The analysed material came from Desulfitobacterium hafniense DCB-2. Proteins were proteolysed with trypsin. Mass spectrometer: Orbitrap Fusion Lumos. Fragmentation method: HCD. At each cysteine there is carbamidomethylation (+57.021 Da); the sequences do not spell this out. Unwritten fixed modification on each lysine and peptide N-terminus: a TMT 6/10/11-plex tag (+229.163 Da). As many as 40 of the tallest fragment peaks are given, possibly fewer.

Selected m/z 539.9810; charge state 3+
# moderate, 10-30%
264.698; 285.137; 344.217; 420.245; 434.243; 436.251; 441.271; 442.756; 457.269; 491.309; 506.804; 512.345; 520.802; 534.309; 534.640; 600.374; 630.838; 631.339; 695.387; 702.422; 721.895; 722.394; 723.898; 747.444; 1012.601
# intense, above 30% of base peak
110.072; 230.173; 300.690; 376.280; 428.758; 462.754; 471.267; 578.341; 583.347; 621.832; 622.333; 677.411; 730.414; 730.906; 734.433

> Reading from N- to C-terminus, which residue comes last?
Lysine, written K.

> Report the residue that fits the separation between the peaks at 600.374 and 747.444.
The separation is 147.070, consistent with phenylalanine (F) at residue mass 147.068.

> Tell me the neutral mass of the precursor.
In daltons, 1616.921, from (m/z − 1.00728) × 3.

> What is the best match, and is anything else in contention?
{"VRDFHGVSDK": "99%"}

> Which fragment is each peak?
{"578.341": "y3", "734.433": "y5", "730.414": "b4-NH3", "583.347": "b3-NH3", "376.280": "y1", "230.173": "intact tag", "110.072": "imm(H)", "471.267": "b6^2", "300.690": "b3^2", "622.333": "b9^2+i", "621.832": "b9^2", "462.754": "b6-NH3^2", "677.411": "y4", "442.756": "b5^2", "600.374": "b3", "534.640": "p-NH3^3+i", "491.309": "y2", "534.309": "p-NH3^3", "434.243": "b5-NH3^2", "520.802": "b7^2", "285.137": "internal-FH", "436.251": "y6^2", "747.444": "b4"}